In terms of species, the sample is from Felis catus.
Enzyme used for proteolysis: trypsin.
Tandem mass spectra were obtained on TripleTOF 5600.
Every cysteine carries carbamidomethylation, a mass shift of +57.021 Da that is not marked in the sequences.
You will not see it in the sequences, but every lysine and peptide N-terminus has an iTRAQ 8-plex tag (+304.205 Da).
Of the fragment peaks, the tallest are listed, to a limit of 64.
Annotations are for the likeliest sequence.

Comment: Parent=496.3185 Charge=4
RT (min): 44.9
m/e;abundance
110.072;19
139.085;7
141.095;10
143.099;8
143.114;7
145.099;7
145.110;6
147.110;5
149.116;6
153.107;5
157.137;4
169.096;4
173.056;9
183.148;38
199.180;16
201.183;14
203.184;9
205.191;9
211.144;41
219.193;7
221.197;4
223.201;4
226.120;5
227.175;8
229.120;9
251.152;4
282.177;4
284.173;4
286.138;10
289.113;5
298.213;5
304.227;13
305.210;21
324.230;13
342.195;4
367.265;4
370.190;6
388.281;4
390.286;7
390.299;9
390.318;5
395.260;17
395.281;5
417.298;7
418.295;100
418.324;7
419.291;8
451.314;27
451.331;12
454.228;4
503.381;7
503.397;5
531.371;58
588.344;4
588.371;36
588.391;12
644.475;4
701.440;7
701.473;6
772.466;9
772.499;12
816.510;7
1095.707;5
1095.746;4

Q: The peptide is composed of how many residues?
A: Its length is 13 residues.

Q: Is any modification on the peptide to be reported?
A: Modifications to report: none.

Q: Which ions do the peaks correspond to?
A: y1 +K = 451.31, y2 +H = 588.37, y3 +I = 701.47, y4 +A = 772.50, y7 +PLI = 1095.71, b1 +L = 418.30, b2 +L = 531.37, b3 +L = 644.48, b5 +DG = 816.51, a1 = 390.30, a2 = 503.38, int. LDG = 286.14, int. LIA = 298.21, immonium H = 110.07, intact tag = 305.21

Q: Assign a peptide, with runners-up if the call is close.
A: {"LLLDGAPLIAIHK": 0.99}

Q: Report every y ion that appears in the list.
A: y1, y2, y3, y4 and y7.